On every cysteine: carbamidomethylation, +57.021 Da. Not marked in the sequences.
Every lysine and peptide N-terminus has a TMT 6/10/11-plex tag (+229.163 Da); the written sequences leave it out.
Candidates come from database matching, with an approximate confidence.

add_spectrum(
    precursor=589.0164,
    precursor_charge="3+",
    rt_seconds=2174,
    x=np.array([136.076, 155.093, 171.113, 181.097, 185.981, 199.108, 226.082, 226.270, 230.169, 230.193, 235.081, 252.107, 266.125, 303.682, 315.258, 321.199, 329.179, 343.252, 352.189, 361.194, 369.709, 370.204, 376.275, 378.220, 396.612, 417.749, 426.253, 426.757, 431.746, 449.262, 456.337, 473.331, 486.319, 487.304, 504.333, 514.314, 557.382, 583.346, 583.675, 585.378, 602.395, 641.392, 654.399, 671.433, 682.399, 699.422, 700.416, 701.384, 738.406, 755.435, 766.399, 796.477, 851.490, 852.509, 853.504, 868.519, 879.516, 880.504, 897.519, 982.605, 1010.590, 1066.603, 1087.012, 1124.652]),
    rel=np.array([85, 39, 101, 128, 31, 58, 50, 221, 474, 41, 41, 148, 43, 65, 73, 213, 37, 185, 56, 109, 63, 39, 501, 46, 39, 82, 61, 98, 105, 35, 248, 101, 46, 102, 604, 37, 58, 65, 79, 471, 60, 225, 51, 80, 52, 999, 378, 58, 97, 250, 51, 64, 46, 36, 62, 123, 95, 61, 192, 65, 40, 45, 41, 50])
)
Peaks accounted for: 376.275 y(1) | 504.333 y(2) | 641.392 y(3) | 321.199 y(3)²⁺ | 755.435 y(4) | 378.220 y(4)²⁺ | 868.519 y(5) | 1066.603 y(7) | 343.252 b(1) | 456.337 b(2) | 585.378 b(3) | 699.422 b(4) | 796.477 b(5) | 897.519 b(6) | 1010.590 b(7) | 1124.652 b(8) | 486.319 y(2)-H2O | 487.304 y(2)-NH3 | 738.406 y(4)-NH3 | 369.709 y(4)-NH3²⁺ | 851.490 y(5)-NH3 | 426.253 y(5)-NH3²⁺ | 682.399 b(4)-NH3 | 879.516 b(6)-H2O | 880.504 b(6)-NH3 | 315.258 a(1) | 557.382 a(3) | 982.605 a(7) | 583.346 precursor-NH3³⁺ | 171.113 internal-PT-CO | 181.097 internal-PT-H2O | 199.108 internal-PT | 252.107 internal-NH | 266.125 internal-HQ | 329.179 internal-TIN | 230.169 whole tag | 583.675 precursor-NH3³⁺+i
Possible identities:
#1 LLENPTINHQK (99%)
PTMs: only the fixed ones
Calculated monoisotopic mass: 1764.0300 Da
Mass error: -1.5 ppm
Share of listed intensity explained: 75%
Bond coverage: 10 of 10
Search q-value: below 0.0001
Protein: Condensin complex subunit 1 (NCAPD2, Q15021)
Observed mass: 1764.027 Da

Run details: Organism: Homo sapiens. Conditions of this sample: strain: SaOS-2; material: osteosarcoma cells; tmt mix: MST4 overexpression and empty vector control, three replicates each. For digestion, trypsin was used. Peptides were fragmented with HCD and the spectra were recorded on Orbitrap Fusion.